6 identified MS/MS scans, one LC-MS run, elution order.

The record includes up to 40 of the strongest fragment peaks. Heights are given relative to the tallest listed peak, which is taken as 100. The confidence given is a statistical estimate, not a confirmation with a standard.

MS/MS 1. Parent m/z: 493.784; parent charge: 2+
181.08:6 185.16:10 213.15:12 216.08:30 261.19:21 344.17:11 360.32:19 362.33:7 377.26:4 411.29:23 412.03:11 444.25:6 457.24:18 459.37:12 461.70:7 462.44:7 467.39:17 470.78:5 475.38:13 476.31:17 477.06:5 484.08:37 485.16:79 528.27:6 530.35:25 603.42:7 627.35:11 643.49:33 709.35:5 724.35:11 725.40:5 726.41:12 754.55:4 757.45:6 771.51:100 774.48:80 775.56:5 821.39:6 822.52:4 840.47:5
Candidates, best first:
1. VLGNGALTNK	confident
Assignments: y2 = 261.19; y3 = 362.33; y4 = 475.38; y6 = 603.42; y8 = 774.48; y9^2+ = 444.25; b2 = 213.15; b8 = 726.41; b9 = 840.47; y3-18 = 344.17; y4-18 = 457.24; y5-18 = 528.27; y8-17 = 757.45; b8-17 = 709.35; a2 = 185.16; p-18^2+ = 485.16; y8 isotope = 775.56

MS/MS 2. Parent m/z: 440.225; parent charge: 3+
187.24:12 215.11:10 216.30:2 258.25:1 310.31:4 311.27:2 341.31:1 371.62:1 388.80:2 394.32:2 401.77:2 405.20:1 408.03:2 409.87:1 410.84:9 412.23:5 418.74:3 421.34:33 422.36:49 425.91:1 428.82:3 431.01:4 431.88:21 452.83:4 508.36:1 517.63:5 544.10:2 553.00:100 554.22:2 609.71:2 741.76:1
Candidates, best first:
1. TLAEYSEGHIAK	fairly confident
Assignments: y8^2+ = 452.83; y9^2+ = 517.63; y10^2+ = 553.00; y11^2+ = 609.71; b2 = 215.11; a2 = 187.24

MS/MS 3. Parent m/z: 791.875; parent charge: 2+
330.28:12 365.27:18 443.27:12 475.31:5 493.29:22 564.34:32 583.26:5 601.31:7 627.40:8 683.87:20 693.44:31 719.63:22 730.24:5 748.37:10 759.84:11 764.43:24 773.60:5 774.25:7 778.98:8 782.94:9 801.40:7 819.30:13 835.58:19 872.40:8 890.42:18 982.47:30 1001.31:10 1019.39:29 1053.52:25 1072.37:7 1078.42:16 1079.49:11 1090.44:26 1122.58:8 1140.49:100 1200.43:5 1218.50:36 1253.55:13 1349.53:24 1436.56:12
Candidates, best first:
1. SELISAM(ox)AAEAQMSK	confident
Assignments: y3 = 365.27; y4 = 493.29; y5 = 564.34; y6 = 693.44; y7 = 764.43; y8 = 835.58; y9 = 982.47; y10 = 1053.52; y11 = 1140.49; y12 = 1253.55; y12^2+ = 627.40; y13^2+ = 683.87; b3 = 330.28; b4 = 443.27; b6 = 601.31; b7 = 748.37; b8 = 819.30; b9 = 890.42; b10 = 1019.39; b11 = 1090.44; b12 = 1218.50; b13 = 1349.53; b14 = 1436.56; y4-18 = 475.31; y11-18 = 1122.58; b6-18 = 583.26; b7-18 = 730.24; b8-18 = 801.40; b9-18 = 872.40; b10-18 = 1001.31; b11-18 = 1072.37; b12-18 = 1200.43; p-18^2+ = 782.94

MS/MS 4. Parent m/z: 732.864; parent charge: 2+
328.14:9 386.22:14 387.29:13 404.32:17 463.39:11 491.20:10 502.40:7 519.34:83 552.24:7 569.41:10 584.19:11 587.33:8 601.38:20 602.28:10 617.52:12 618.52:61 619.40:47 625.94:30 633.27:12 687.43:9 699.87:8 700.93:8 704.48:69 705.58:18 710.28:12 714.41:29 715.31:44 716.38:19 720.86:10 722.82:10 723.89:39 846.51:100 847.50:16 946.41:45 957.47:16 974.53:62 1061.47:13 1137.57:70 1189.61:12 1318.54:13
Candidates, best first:
1. VDIYQIDVDQEK	confident
Assignments: y3 = 404.32; y4 = 519.34; y5 = 618.52; y7 = 846.51; y8 = 974.53; y9 = 1137.57; y9^2+ = 569.41; y10^2+ = 625.94; b3 = 328.14; b4 = 491.20; b7 = 847.50; b8 = 946.41; b9 = 1061.47; b10 = 1189.61; b11 = 1318.54; y3-18 = 386.22; y4-17 = 502.40; y8-17 = 957.47; b6-18 = 714.41; a4 = 463.39; b5-18 or y5-17 = 601.38; p-18^2+ = 723.89

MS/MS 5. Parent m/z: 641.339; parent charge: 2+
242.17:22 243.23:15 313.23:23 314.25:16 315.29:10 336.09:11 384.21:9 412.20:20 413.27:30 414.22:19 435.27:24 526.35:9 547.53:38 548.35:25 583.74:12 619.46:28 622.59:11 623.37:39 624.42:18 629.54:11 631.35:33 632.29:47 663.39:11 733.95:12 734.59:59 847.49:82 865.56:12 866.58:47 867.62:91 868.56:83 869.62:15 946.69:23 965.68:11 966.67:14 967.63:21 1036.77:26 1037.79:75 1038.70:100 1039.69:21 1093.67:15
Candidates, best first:
1. STFVLDPDLFK	confident
Assignments: y5 = 619.46; y6 = 734.59; y7 = 847.49; y8 = 946.69; y9 = 1093.67; y9^2+ = 547.53; b3 = 336.09; b4 = 435.27; b6 = 663.39; p-18^2+ = 632.29

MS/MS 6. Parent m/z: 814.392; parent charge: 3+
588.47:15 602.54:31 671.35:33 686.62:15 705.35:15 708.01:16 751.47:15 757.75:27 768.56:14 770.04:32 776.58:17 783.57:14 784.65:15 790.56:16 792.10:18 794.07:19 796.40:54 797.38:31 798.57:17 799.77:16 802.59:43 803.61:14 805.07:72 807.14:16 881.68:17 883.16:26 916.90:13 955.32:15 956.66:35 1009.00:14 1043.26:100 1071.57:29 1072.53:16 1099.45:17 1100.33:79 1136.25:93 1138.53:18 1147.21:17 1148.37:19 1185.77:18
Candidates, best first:
1. GLEDDFLLEDADDEKTVEFIK	fairly confident
Assignments: y12^2+ = 705.35; y13^2+ = 770.04; y15^2+ = 883.16; y16^2+ = 956.66; y18^2+ = 1071.57; y19^2+ = 1136.25; b7 = 790.56; b20^2+ = 1148.37; b18-18^2+ = 1009.00

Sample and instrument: Source species: Bacteroides thetaiotaomicron. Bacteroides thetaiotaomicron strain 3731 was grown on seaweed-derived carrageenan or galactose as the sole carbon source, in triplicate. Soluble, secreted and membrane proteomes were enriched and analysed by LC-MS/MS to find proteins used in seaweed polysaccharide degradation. Sample conditions: strain: 3731. Digestion protease: trypsin. Acquisition details: instrument LTQ Orbitrap Classic, fragmentation CID. Fragment masses are of low resolution, good to about 0.5 m/z.